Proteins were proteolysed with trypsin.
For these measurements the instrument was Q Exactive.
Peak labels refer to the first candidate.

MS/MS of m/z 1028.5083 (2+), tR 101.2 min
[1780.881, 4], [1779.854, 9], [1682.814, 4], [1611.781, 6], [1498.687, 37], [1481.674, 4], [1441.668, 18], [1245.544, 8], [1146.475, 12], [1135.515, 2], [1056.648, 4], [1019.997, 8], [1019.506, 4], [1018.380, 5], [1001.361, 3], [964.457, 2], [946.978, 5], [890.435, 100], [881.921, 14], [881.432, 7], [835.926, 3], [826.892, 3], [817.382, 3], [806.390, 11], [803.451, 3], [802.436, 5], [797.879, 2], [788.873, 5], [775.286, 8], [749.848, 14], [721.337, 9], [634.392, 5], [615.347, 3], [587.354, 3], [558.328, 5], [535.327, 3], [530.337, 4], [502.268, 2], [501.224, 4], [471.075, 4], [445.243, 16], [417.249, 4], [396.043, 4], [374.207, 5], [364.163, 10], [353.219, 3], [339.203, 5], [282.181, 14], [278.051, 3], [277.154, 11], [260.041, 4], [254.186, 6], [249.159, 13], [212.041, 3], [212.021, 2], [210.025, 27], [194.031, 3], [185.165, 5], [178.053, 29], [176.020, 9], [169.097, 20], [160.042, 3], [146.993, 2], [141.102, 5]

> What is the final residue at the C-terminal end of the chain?
Lysine, i.e. K.

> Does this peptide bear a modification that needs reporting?
Yes, namely carbamidomethylation on C13 and carbamidomethylation on C16.

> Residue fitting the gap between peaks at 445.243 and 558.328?
Peak-to-peak difference 113.085; matches leucine or isoleucine (L/I), residue mass 113.084.

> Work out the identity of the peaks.
| m/z | ion |
|---|---|
| 141.102 | internal PA-CO |
| 169.097 | internal PA |
| 249.159 | a2 |
| 277.154 | b2 |
| 282.181 | internal LPA |
| 339.203 | internal PAIG |
| 353.219 | internal GPVV |
| 364.163 | y3 |
| 374.207 | b3 |
| 417.249 | a4 |
| 445.243 | b4 |
| 501.224 | y4 |
| 530.337 | a5 |
| 535.327 | internal PAIGPV |
| 558.328 | b5 |
| 587.354 | a6 |
| 615.347 | b6 |
| 721.337 | y12++ |
| 749.848 | y13++ |
| 797.879 | y14-NH3++ |
| 806.390 | y14++ |
| 881.432 | y16-H2O++ |
| 881.921 | y16-NH3++ |
| 890.435 | y16++ |
| 946.978 | y17++ |
| 1001.361 | y8-NH3 |
| 1018.380 | y8 |
| 1019.506 | p-H2O++ |
| 1019.997 | p-NH3++ |
| 1146.475 | y9 |
| 1245.544 | y10 |
| 1441.668 | y12 |
| 1481.674 | y13-NH3 |
| 1498.687 | y13 |
| 1611.781 | y14 |
| 1682.814 | y15 |
| 1779.854 | y16 |

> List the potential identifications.
YLPAIGPVVKQDC(cam)NHC(cam)GK [0.99]

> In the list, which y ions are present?
y3, y4, y8, y9, y10, y12, y13, y14, y15, y16 and y17.

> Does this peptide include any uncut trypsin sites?
1 left uncut: after K10.